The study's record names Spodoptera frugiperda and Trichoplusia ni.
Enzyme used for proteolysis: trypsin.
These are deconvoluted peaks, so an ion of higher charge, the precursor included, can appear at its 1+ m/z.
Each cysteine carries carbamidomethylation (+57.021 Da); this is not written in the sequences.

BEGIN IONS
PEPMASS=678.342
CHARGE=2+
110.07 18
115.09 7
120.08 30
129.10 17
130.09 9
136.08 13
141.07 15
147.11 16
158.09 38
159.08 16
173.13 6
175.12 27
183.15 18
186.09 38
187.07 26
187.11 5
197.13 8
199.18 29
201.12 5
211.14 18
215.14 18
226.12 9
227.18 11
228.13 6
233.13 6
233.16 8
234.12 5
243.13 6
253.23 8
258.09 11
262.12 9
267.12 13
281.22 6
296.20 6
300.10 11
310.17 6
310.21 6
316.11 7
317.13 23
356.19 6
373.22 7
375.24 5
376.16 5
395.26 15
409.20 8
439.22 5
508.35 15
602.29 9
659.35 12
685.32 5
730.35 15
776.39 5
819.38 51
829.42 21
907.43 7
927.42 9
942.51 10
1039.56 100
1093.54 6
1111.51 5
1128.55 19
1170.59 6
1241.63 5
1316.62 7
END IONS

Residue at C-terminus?
R, that is, arginine.

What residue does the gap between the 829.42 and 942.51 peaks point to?
That is a gap of 113.09, so it matches leucine or isoleucine (L/I) (residue mass 113.08).

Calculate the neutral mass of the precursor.
1354.669 Da, found by subtracting 1.00728 from the m/z and multiplying the difference by 2.

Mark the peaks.
- Y immonium, 136.08
- a2, 158.09
- y1, 175.12
- b2, 186.09
- b3-NH3, 300.10
- PLV internal, 310.21
- b3, 317.13
- y4, 602.29
- y5, 730.35
- y6, 829.42
- y7, 942.51
- y8, 1039.56
- y9, 1170.59
- y10, 1241.63

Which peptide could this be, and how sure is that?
{"NAMPLVQYYTR": "firm, 99%"}

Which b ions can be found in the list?
b2 and b3.

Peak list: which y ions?
y1, y4, y5, y6, y7, y8, y9 and y10.

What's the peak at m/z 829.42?
That peak, m/z 829.42, is y6: the last 6 residues (VQYYTR), charge 1+.